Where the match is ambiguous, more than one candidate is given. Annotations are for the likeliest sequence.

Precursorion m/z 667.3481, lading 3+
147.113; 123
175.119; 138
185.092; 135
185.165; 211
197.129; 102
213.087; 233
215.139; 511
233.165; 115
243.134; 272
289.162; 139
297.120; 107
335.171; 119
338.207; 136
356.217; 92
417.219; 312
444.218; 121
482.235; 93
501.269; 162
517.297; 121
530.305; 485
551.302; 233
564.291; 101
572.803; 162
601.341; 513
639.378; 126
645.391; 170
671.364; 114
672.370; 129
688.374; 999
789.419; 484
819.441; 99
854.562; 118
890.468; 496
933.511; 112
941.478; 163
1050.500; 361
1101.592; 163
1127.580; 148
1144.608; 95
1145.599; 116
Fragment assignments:
  175.119 y1 +R
  289.162 y2 +N
  417.219 y3 +Q
  530.305 y4 +I
  601.341 y5 +A
  688.374 y6 +S
  789.419 y7 +T
  890.468 y8 +T
  1050.500 y9 +C(+57.02)
  243.134 b2 +EL
  356.217 b3 +L
  338.207 b3-H2O
  501.269 b4-H2O
  672.370 b5-H2O
  819.441 b6-H2O
  933.511 b7-NH3
  215.139 a2
  335.171 int(YK(+43.01))
Match: ELLYK(+43.01)FIC(+57.02)TTSAIQNR
Estimated confidence: 0.95
Modifications: carbamylation on K5 and carbamidomethylation on C8; Mass error: +1.4 ppm; Bonds covered: 11 of 15; Source protein: ATP-citrate synthase (ACLY, P53396); Species: Homo sapiens; Measured neutral mass: 1999.022 Da; Order taken from the database: E1-L2, Y4-I7

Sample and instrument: Sampled organism(s): Homo sapiens. Sample conditions: strain: LoVo. The digest was prepared with trypsin. Fragment ions were generated by HCD.